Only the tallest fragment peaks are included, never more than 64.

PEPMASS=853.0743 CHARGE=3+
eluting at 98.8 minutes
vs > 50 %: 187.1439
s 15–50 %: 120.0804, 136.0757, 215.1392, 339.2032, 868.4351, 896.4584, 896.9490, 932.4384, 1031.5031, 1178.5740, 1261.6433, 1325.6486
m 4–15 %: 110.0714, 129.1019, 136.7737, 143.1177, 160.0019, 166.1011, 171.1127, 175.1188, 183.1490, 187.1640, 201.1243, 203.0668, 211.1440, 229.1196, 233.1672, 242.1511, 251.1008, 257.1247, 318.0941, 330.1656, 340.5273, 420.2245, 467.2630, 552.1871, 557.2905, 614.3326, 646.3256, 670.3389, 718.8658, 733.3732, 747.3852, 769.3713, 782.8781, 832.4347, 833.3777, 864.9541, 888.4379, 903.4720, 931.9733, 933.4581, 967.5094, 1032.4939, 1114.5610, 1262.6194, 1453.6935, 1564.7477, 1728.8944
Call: TLDSDYAPLQQFFVVM(+15.99)EHC(+57.02)LK
Confidence in the match: 0.99
Modifications: oxidation on M16 and carbamidomethylation on C19
Monoisotopic mass: 2556.2029 Da
Mass error: -0.7 ppm
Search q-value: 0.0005
Source protein: Protein RUFY3 (Rufy3, Q5FVJ0)
Order taken from the database: T1-L2, S4-Y6, P8-Q10, M16-E17, C19-K21
Fragment matches:
110.0714  imm. H
120.0804  imm. F
129.1019  y1-18
136.0757  imm. Y
183.1490  PL-28 internal
187.1439  a2
201.1243  LD-28 internal
203.0668  DS internal
211.1440  PL internal
215.1392  b2
229.1196  LD internal
242.1511  LQ internal
257.1247  QQ internal
318.0941  DSD internal
330.1656  b3
339.2032  PLQ internal
420.2245  y3
467.2630  PLQQ internal
557.2905  y4
614.3326  PLQQF internal
769.3713  y6-64
782.8781  y12-17(2+)
833.3777  y6
868.4351  y7-64
896.4584  y14(2+)
931.9733  y15(2+)
932.4384  y7
967.5094  y8-64
1031.5031  y8
1178.5740  y9
1261.6433  y10-64
1325.6486  y10
1453.6935  y11
1564.7477  y12-17

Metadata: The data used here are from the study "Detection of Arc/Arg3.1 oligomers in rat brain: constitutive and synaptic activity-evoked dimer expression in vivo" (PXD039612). The analysed material came from Rattus norvegicus. Cleavage enzyme: trypsin. The instrument in this experiment was Orbitrap Exploris 480; ions were fragmented by HCD.